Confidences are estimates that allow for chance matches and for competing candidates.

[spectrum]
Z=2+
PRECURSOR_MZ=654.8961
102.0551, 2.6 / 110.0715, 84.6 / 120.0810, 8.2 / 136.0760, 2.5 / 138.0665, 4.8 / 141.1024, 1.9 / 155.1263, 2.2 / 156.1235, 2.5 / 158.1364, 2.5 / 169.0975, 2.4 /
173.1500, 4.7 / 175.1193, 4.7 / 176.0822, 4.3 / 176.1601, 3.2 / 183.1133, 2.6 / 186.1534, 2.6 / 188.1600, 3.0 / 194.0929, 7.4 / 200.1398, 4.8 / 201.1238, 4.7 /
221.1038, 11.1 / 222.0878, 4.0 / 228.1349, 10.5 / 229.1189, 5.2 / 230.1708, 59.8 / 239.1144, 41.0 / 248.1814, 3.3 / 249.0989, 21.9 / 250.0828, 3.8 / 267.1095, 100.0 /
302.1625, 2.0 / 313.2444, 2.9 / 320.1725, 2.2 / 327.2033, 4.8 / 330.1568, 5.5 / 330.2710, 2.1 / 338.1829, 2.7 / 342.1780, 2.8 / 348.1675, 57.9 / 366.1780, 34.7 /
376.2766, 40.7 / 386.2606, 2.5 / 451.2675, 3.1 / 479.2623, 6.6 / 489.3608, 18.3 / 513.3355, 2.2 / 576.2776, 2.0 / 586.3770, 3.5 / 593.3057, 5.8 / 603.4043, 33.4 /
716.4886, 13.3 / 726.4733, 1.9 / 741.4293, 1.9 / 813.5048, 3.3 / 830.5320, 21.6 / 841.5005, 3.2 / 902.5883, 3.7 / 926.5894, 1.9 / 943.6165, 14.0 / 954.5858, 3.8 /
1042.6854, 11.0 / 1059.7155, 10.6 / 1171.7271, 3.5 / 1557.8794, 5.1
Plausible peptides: {"HEVININLK(tmt)": "99%"}
Mods: a TMT 6/10/11-plex tag on K9; Chemical formula: C56[13C]4H102N15[15N]O16; Explained intensity: 82%; Source protein: Glutathione S-transferase omega-1 (GSTO1, P78417); Residues: 49-57; Observed mass: 1307.778 Da
Peak assignments:
376.2766	y1
489.3608	y2
603.4043	y3
716.4886	y4
830.5320	y5
943.6165	y6
1042.6854	y7
1171.7271	y8
267.1095	b2
366.1780	b3
479.2623	b4
593.3057	b5
813.5048	y5-NH3
926.5894	y6-NH3
513.3355	y7-NH3++
249.0989	b2-H2O
348.1675	b3-H2O
576.2776	b5-NH3
239.1144	a2
338.1829	a3
451.2675	a4
200.1398	int IN-CO
201.1238	int EV-CO
228.1349	int IN
229.1189	int EV
327.2033	int VIN
342.1780	int NIN
102.0551	immonium E
110.0715	immonium H
230.1708	tag ion

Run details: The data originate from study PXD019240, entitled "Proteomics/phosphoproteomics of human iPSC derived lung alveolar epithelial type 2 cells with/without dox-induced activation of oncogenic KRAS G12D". Source species: Homo sapiens. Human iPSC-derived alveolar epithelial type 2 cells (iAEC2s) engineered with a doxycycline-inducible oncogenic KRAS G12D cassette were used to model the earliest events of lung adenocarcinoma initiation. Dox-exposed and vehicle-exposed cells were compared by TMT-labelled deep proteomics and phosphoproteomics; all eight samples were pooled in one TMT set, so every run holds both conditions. Recorded for this sample: strain: iPSC line with NKX2-1 GFP and SFTPC tdTomato reporters; material: iPSC-derived alveolar epithelial type 2 cells; genotype: doxycycline-inducible KRAS G12D in AAVS1; extract: whole proteome; tmt mix: doxycycline vs vehicle. Protease for the digest: trypsin. The mass spectrometer was Q Exactive HF-X. These are deconvoluted peaks, so an ion of higher charge, the precursor included, can appear at its 1+ m/z.